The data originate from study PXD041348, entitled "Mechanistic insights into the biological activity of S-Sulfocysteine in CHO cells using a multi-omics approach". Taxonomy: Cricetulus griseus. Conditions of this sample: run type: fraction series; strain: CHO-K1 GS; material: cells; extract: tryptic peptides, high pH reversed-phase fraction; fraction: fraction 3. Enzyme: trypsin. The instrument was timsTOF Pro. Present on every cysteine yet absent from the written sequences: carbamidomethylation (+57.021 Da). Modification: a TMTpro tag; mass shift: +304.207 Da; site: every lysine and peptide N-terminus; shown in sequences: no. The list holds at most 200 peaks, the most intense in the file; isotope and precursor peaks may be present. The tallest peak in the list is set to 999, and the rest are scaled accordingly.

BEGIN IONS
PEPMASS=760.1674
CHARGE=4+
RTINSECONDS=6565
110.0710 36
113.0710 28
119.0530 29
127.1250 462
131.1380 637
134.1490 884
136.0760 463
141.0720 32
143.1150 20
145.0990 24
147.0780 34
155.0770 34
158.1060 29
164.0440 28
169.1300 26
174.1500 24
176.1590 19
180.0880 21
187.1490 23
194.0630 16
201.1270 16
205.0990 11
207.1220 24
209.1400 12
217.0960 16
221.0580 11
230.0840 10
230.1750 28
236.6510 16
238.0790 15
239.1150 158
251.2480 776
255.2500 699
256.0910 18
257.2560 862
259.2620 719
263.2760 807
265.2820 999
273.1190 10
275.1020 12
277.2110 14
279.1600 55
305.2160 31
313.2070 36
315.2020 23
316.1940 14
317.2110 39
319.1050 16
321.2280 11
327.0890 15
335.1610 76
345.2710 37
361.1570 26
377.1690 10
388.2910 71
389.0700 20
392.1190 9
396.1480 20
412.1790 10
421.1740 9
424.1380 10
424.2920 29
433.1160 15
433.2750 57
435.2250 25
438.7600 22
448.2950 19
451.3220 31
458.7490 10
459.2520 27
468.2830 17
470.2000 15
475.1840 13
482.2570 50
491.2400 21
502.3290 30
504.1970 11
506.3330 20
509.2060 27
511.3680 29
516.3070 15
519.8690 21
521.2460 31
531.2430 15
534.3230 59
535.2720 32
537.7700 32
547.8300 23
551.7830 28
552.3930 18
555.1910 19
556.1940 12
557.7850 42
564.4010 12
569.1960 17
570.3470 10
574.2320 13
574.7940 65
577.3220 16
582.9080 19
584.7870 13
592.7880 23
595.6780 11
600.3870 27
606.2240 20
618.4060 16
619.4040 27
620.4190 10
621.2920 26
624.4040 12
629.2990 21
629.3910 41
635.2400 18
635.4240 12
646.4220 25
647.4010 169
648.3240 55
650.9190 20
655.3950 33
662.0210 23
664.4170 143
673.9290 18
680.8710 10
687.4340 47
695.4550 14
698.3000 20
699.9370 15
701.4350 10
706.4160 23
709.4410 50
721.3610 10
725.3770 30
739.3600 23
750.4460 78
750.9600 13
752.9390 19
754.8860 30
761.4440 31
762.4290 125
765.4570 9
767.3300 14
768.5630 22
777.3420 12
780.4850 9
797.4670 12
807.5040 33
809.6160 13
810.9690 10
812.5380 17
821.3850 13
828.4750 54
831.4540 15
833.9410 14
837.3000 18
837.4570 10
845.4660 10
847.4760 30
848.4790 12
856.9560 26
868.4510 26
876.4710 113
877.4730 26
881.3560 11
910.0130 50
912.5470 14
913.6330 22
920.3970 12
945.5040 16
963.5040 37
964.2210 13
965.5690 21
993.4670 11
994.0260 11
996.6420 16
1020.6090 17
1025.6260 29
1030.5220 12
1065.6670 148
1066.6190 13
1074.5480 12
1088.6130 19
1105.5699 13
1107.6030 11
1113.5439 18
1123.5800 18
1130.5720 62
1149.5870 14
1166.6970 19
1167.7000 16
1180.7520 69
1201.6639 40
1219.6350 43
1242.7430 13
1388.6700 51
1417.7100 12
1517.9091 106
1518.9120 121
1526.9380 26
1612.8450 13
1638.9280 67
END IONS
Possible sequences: {"QTIDNSQGAYQEAFN(-nh3)ISKK": "70%"}
Neutral mass: 3036.640 Da
Fragment ions: 451.3220: y(1); 1180.7520: y(5); 664.4170: y(6)(2+); 699.9370: y(7)(2+); 828.4750: y(9)(2+); 910.0130: y(10)(2+); 433.2750: b(1); 534.3230: b(2); 647.4010: b(3); 762.4290: b(4); 876.4710: b(5); 963.5040: b(6); 1219.6350: b(9); 1638.9280: y(9)-NH3; 516.3070: b(2)-H2O; 629.3910: b(3)-H2O; 945.5040: b(6)-H2O; 1074.5480: b(7)-NH3; 1130.5720: b(8)-H2O; 506.3330: a(2); 619.4040: a(3); 848.4790: a(5); 136.0760: imm Y; 305.2160: cleaved tag; 127.1250: tag reporter; 131.1380: tag reporter; 134.1490: tag reporter; 877.4730: b(5) iso1